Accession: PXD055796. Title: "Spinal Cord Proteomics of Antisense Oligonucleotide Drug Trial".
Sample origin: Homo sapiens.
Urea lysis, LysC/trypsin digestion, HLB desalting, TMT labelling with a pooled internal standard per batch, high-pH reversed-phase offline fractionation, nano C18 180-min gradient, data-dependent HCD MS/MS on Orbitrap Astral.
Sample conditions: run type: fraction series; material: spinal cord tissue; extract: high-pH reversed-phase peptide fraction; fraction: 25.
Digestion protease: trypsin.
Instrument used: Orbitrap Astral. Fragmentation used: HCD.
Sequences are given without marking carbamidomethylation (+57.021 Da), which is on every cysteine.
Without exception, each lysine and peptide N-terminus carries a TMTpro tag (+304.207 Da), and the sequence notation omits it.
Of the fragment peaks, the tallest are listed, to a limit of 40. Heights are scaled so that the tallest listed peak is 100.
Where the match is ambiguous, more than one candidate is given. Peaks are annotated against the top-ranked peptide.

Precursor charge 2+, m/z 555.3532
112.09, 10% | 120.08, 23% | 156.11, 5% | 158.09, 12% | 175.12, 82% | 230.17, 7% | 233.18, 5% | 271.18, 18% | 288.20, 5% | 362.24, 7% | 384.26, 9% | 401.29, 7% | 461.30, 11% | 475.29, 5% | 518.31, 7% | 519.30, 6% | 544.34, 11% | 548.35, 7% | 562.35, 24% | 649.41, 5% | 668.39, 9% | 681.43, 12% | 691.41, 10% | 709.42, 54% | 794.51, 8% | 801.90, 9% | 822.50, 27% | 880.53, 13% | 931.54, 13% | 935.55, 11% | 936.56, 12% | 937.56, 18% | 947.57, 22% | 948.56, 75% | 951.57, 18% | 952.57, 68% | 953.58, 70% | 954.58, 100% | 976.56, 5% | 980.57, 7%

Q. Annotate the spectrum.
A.
- 175.12: y1
- 709.42: b4
- 822.50: b5
- 562.35: b3
- 120.08: F immonium
- 271.18: y2-NH3
- 158.09: y1-NH3
- 681.43: a4
- 461.30: b2
- 544.34: b3-H2O
- 112.09: R-NH3 immonium
- 691.41: b4-H2O
- 384.26: y3-NH3
- 794.51: a5
- 548.35: y4
- 401.29: y3
- 362.24: b1
- 475.29: int TFLL
- 649.41: y5
- 288.20: y2

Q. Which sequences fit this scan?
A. GVTFLLR
Match probability: 0.99
Other candidates: -

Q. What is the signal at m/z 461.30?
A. The signal at m/z 461.30 is annotated b2: the first 2 residues (GV), charge 1+.

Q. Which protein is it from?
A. Alpha-1B-glycoprotein (A1BG, P04217), residues 145 to 151.

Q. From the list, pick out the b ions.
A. b1, b2, b3, b4 and b5.